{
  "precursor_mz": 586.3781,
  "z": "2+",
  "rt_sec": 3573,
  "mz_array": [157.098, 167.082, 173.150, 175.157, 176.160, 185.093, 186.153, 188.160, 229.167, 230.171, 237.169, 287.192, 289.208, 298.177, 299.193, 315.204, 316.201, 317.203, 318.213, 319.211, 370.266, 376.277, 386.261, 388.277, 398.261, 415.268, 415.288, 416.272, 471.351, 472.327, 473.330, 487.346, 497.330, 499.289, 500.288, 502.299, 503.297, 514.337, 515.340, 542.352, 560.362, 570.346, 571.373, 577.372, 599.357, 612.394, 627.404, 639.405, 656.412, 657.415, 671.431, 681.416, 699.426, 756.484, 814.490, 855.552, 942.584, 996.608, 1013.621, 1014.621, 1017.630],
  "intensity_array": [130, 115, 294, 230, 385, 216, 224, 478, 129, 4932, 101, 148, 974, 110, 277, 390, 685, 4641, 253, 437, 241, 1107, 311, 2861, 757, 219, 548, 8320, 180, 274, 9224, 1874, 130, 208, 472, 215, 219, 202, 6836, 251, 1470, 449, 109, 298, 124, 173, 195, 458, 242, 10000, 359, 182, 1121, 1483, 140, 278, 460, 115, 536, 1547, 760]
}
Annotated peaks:
* 376.28 = y1 +K[TMT6plex]
* 473.33 = y2 +P
* 560.36 = y3 +S
* 657.42 = y4 +P
* 756.48 = y5 +V
* 855.55 = y6 +V
* 317.20 = b1 +[TMT6plex]-S
* 416.27 = b2 +V
* 515.34 = b3 +V
* 612.39 = b4 +P
* 699.43 = b5 +S
* 542.35 = y3-H2O
* 639.41 = y4-H2O
* 398.26 = b2-H2O
* 497.33 = b3-H2O
* 681.42 = b5-H2O
* 289.21 = a1
* 388.28 = a2
* 487.35 = a3
* 671.43 = a5
* 577.37 = precursor-H2O^2+
* 157.10 = internal PS-CO
* 167.08 = internal PS-H2O
* 185.09 = internal PS
* 230.17 = cleaved tag
Sequence: [TMT6plex]-SVVPSPK[TMT6plex], 0.99
Modifications: a TMT 6/10/11-plex tag on the N-terminus and a TMT 6/10/11-plex tag on K7; Calculated mass: 1170.7378 Da; Mass error: +3.3 ppm; Backbone bonds with an ion: 6 of 6; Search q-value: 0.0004; Observed mass: 1170.742 Da; Peptide ends: one end was not made by the enzyme; Order not fixed by the main ion series: none

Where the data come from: Taxon: Mus musculus. Recorded for this sample: material: spinal cord, Triton X-100 insoluble fraction; extract: 0.5% Triton X-100 insoluble fraction. The proteins had been digested by trypsin. Mass spectrometer: Orbitrap Fusion Lumos.